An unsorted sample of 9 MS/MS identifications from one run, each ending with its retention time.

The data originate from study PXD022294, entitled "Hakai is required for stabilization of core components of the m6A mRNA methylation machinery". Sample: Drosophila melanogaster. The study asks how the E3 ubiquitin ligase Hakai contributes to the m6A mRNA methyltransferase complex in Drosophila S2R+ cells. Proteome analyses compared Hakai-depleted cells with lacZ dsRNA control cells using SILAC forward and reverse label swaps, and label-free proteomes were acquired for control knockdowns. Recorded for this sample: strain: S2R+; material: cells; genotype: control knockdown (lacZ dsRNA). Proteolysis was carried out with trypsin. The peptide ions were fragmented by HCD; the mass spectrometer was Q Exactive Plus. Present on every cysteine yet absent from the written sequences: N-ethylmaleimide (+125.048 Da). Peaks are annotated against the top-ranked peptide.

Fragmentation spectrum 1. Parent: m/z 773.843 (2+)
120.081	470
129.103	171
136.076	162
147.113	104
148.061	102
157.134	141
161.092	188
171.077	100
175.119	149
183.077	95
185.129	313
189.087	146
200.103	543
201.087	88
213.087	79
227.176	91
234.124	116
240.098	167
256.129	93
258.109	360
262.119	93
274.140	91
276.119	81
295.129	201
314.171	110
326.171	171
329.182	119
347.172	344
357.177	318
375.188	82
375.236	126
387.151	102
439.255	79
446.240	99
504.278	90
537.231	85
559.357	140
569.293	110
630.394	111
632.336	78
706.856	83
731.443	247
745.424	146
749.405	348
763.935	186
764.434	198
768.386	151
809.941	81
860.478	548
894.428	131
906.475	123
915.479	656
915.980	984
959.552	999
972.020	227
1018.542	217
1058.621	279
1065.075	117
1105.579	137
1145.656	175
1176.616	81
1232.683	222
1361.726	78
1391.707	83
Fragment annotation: 148.061 = y1+ +E, 295.129 = y2+ +F, 537.231 = y4+ +QN, 200.103 = b2+ +AQ, 347.172 = b3+ +F, 446.240 = b4+ +V, 183.077 = b2-NH3+, 120.081 = imm(F), 136.076 = imm(Y)
Proposed peptide: AQFVSAENYQNFE
Reliability: confident, 99%
Probably mixed in: LAESSVVETAAIVTR, charge 2, m/z 773.43; its peaks: 175.119 = y1+, 185.129 = b2+, 314.171 = b3+, 375.236 = y3+, 559.357 = y5+, 630.394 = y6+, 731.443 = y7+, 959.552 = y9+, 1058.621 = y10+, 1145.656 = y11+, 1232.683 = y12+, 1361.726 = y13+
RT: 139.9 min

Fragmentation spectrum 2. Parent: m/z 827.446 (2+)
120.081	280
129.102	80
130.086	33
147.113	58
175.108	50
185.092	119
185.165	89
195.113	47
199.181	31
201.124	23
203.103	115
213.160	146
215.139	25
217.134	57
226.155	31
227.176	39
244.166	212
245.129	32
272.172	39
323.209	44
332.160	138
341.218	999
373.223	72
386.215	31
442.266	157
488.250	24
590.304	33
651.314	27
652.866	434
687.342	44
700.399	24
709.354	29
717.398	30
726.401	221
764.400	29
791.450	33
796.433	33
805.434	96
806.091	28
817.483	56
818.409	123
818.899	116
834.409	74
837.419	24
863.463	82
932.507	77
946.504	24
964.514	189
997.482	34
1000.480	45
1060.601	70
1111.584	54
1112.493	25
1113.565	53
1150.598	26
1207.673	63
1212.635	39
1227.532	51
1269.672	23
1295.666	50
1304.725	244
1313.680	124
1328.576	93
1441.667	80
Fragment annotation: 147.113 = y1+ +K, 244.166 = y2+ +P, 341.218 = y3+ +P, 442.266 = y4+ +T, 817.483 = y7+ +YIV, 932.507 = y8+ +D, 1060.601 = y9+ +K, 1207.673 = y10+ +F, 1304.725 = y11+ +P, 652.866 = y11++, 726.401 = y12++ +F, 203.103 = b2+ +TT, 837.419 = b7+, 1000.480 = b8+ +Y, 1113.565 = b9+ +I, 1212.635 = b10+ +V, 1313.680 = b11+ +T, 129.102 = y1-H2O+, 130.086 = y1-NH3+, 226.155 = y2-H2O+, 323.209 = y3-H2O+, 717.398 = y12-H2O++, 185.092 = b2-H2O+, 332.160 = b3-H2O+, 1295.666 = b11-H2O+, 175.108 = a2+, 185.165 = int IV-CO, 195.113 = int PP, 201.124 = int VT, 213.160 = int IV, 217.134 = int FP-CO, 245.129 = int FP, 373.223 = int PFK, 488.250 = int PFKD, 651.314 = int PFKDY, 764.400 = int PFKDYI, 120.081 = imm(F)
Proposed peptide: TTFPFKDYIVTPPK
Reliability: confident, 99%
RT: 159.1 min

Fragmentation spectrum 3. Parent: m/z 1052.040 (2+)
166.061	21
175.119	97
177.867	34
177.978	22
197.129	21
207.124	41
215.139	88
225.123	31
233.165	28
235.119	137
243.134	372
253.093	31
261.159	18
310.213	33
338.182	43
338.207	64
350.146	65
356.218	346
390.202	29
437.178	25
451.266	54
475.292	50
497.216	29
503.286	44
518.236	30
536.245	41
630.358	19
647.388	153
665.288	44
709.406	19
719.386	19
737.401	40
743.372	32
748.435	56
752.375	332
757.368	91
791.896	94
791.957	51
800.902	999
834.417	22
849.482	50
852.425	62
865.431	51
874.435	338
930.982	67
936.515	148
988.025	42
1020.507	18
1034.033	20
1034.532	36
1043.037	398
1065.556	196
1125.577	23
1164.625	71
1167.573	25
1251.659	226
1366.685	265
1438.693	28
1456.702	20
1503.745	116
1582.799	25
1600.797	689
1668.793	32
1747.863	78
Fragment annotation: 175.119 = y1+ +R, 338.182 = y2+ +Y, 451.266 = y3+ +L, 647.388 = y5+ +PV, 748.435 = y6+ +T, 849.482 = y7+ +T, 936.515 = y8+ +S, 1065.556 = y9+ +E, 1164.625 = y10+ +V, 1251.659 = y11+ +S, 1366.685 = y12+ +D, 1503.745 = y13+ +H, 752.375 = y13++, 1600.797 = y14+ +P, 800.902 = y14++, 1747.863 = y15+ +F, 874.435 = y15++, 930.982 = y16++ +I, 243.134 = b2+ +EL, 356.218 = b3+ +I, 503.286 = b4+ +F, 737.401 = b6+ +PH, 852.425 = b7+ +D, 1167.573 = b10+ +SVE, 1456.702 = b13+ +STT, 630.358 = y5-NH3+, 743.372 = y13-H2O++, 1582.799 = y14-H2O+, 791.896 = y14-H2O++, 865.431 = y15-H2O++, 225.123 = b2-H2O+, 338.207 = b3-H2O+, 719.386 = b6-H2O+, 834.417 = b7-H2O+, 1020.507 = b9-H2O+, 1438.693 = b13-H2O+, 215.139 = a2+, 475.292 = a4+, 709.406 = a6+, 1043.037 = precursor-H2O++, 197.129 = int PV, 207.124 = int PH-CO, 233.165 = int IF-CO, 235.119 = int PH, 253.093 = int HD, 261.159 = int IF, 310.213 = int PVL, 350.146 = int PHD, 437.178 = int PHDS, 497.216 = int FPHD, 536.245 = int PHDSV, 665.288 = int PHDSVE
Proposed peptide: ELIFPHDSVESTTPVLYR
Reliability: confident, 99%
RT: 159.9 min

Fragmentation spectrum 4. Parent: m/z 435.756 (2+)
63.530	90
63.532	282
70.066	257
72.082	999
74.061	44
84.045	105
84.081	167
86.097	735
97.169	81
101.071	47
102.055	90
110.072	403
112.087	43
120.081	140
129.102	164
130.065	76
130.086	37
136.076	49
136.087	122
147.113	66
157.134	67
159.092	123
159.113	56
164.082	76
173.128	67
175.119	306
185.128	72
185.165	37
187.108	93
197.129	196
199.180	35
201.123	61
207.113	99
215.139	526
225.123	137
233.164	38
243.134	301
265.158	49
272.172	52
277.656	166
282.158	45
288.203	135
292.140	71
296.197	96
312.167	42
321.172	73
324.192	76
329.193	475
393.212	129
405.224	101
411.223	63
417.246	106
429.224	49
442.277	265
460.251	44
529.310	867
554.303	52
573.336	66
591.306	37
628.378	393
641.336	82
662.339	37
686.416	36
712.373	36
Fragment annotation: 175.119 = y1+ +R, 272.172 = y2+ +P, 329.193 = y3+ +G, 442.277 = y4+ +L, 529.310 = y5+ +S, 265.158 = y5++, 628.378 = y6+ +V, 243.134 = b2+ +EL, 312.167 = y3-NH3+, 225.123 = b2-H2O+, 324.192 = b3-H2O+, 411.223 = b4-H2O+, 102.055 = a1+, 215.139 = a2+, 159.113 = int VS-CO, 173.128 = int SL-CO, 187.108 = int VS, 201.123 = int SL, 70.066 = imm(P), 72.082 = imm(V), 84.045 = imm(E-H2O), 86.097 = imm(L/I), 112.087 = imm(R-NH3)
Proposed peptide: ELVSLGPR
Reliability: confident, 99%
RT: 92.8 min

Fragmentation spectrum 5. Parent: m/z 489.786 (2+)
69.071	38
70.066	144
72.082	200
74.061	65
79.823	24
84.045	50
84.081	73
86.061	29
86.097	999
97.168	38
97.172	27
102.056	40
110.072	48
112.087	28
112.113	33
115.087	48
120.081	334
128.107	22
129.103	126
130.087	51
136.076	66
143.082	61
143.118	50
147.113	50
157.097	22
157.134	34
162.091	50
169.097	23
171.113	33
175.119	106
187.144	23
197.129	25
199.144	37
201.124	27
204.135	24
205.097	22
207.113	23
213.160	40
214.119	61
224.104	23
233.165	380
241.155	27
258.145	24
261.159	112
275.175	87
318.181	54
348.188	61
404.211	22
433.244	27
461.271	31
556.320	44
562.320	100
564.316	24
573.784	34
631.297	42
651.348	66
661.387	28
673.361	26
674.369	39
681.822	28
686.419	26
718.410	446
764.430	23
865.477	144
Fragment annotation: 147.113 = y1+ +K, 204.135 = y2+ +G, 348.188 = y4+ +SG, 461.271 = y5+ +L, 562.320 = y6+ +T, 661.387 = y7+ +V, 865.477 = y9+ +FG, 433.244 = y9++, 261.159 = b2+ +IF, 318.181 = b3+ +G, 718.410 = b7+, 129.103 = y1-H2O+, 130.087 = y1-NH3+, 233.165 = a2+, 157.097 = int GV, 201.124 = int VT, 205.097 = int FG, 258.145 = int GVT, 72.082 = imm(V), 74.061 = imm(T), 84.081 = imm(K-NH3), 86.097 = imm(L/I), 120.081 = imm(F)
Proposed peptide: IFGVTLSGGK
Reliability: confident, 99%
RT: 125.3 min

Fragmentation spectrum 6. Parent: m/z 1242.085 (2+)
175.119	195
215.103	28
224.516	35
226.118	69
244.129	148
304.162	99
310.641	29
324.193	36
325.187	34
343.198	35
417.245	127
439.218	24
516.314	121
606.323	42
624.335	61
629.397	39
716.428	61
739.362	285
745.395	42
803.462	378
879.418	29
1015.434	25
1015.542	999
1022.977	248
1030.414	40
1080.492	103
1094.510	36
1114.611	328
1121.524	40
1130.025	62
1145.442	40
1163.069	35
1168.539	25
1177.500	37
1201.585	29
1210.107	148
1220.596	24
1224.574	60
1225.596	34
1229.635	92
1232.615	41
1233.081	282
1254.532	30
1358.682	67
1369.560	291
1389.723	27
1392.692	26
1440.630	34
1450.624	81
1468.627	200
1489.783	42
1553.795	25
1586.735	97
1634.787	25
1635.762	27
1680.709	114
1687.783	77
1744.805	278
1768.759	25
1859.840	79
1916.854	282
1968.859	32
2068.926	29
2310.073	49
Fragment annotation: 175.119 = y1+ +R, 304.162 = y2+ +E, 417.245 = y3+ +I, 516.314 = y4+ +V, 629.397 = y5+ +I, 716.428 = y6+ +S, 803.462 = y7+ +S, 1015.542 = y9+ +PD, 1114.611 = y10+ +V, 1229.635 = y11+ +D, 1358.682 = y12+ +E, 1586.735 = y13+ +C, 1687.783 = y14+ +T, 1744.805 = y15+ +G, 1859.840 = y16+ +D, 1916.854 = y17+ +G, 1022.977 = y18++ +K, 1080.492 = y19++ +D, 1130.025 = y20++ +V, 324.193 = b3+ +(pyro)-QIV, 439.218 = b4+ +D, 624.335 = b6+ +KG, 739.362 = b7+ +D, 1254.532 = b11+, 1369.560 = b12+ +D, 1468.627 = b13+ +V, 1680.709 = b15+ +PD, 606.323 = b6-H2O+, 879.418 = b9-H2O+, 1450.624 = b13-H2O+, 1440.630 = a13+, 1233.081 = precursor-H2O++, 215.103 = int VD, 244.129 = int DK, 343.198 = int VDK
Proposed peptide: (pyro)-QIVDKGDGTCEDVPDSSIVIER
Reliability: confident, 99%
RT: 166.4 min

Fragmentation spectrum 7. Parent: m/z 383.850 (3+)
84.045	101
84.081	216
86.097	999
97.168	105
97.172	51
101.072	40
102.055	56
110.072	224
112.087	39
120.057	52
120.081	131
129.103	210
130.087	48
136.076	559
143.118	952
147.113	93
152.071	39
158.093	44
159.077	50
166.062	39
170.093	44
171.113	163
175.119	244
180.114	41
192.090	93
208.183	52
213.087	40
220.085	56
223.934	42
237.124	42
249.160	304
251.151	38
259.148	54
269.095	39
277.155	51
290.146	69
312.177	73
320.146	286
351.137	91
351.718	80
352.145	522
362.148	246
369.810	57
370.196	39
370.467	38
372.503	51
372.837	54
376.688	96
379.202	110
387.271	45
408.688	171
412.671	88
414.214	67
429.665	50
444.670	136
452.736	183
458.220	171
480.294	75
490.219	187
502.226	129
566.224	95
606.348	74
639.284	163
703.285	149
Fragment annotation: 175.119 = y1+ +R, 290.146 = y2+ +D, 566.224 = y4+ +M(ox)E, 703.285 = y5+ +H, 352.145 = y5++, 408.688 = y6++ +I, 490.219 = y7++ +Y, 171.113 = b2+ +GL, 158.093 = y1-NH3+, 502.226 = y4-CH4SO+, 639.284 = y5-CH4SO+, 320.146 = y5-CH4SO++, 376.688 = y6-CH4SO++, 458.220 = y7-CH4SO++, 143.118 = a2+, 249.160 = int LY-CO, 251.151 = int IH, 277.155 = int LY, 414.214 = int YIH, 84.045 = imm(E-H2O), 86.097 = imm(L/I), 102.055 = imm(E), 110.072 = imm(H), 112.087 = imm(R-NH3), 136.076 = imm(Y)
Proposed peptide: GLYIHM(ox)EDR
Reliability: confident, 99%
RT: 54.1 min

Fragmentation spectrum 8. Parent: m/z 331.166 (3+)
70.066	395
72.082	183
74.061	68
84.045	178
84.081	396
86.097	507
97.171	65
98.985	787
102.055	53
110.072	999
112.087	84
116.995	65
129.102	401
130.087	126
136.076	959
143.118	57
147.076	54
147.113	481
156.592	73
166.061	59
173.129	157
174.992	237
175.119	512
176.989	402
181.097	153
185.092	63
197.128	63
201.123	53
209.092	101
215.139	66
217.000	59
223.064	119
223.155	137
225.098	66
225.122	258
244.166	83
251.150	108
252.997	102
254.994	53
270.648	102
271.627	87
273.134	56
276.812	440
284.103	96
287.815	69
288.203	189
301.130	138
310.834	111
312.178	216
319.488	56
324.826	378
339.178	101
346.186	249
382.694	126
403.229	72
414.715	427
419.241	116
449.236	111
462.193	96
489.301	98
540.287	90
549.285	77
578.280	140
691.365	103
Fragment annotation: 175.119 = y1+ +R, 312.178 = y2+ +H, 156.592 = y2++, 449.236 = y3+ +H, 225.122 = y3++, 578.280 = y4+ +E, 691.365 = y5+ +L, 346.186 = y5++, 414.715 = y6++ +H, 276.812 = y6+++, 301.130 = b2+ +YH, 273.134 = a2+, 84.045 = imm(E-H2O), 86.097 = imm(L/I), 102.055 = imm(E), 110.072 = imm(H), 112.087 = imm(R-NH3), 136.076 = imm(Y)
Proposed peptide: YHLEHHR
Reliability: confident, 99%
RT: 12.0 min

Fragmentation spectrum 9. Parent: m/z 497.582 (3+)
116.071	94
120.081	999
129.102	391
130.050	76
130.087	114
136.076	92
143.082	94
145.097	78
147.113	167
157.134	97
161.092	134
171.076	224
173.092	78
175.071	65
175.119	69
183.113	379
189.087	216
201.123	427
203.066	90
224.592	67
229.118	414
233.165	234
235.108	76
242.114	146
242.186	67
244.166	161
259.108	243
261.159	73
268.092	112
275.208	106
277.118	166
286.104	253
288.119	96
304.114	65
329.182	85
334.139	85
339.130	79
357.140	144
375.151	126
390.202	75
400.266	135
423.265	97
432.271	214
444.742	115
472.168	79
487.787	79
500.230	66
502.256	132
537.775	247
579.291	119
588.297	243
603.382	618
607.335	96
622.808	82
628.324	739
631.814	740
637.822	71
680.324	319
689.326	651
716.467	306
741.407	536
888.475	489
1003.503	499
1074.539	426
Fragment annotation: 147.113 = y1+ +K, 244.166 = y2+ +P, 400.266 = y3+ +R, 628.324 = y4+ +C, 741.407 = y5+ +I, 888.475 = y6+ +F, 444.742 = y6++, 1003.503 = y7+ +D, 502.256 = y7++, 1074.539 = y8+ +A, 537.775 = y8++, 588.297 = y9++ +T, 631.814 = y10++ +S, 689.326 = y11++ +D, 229.118 = b2+ +LD, 129.102 = y1-H2O+, 130.087 = y1-NH3+, 579.291 = y9-H2O++, 622.808 = y10-H2O++, 680.324 = y11-H2O++, 201.123 = a2+, 145.097 = int TA-CO, 161.092 = int ST-CO, 171.076 = int ST-H2O, 173.092 = int TA, 175.071 = int DS-CO, 189.087 = int ST, 203.066 = int DS, 233.165 = int FI-CO, 261.159 = int FI, 286.104 = int DST-H2O, 288.119 = int TAD, 304.114 = int DST, 334.139 = int ADF, 375.151 = int DSTA, 120.081 = imm(F)
Proposed peptide: LDSTADFICRPK
Reliability: confident, 99%
RT: 121.1 min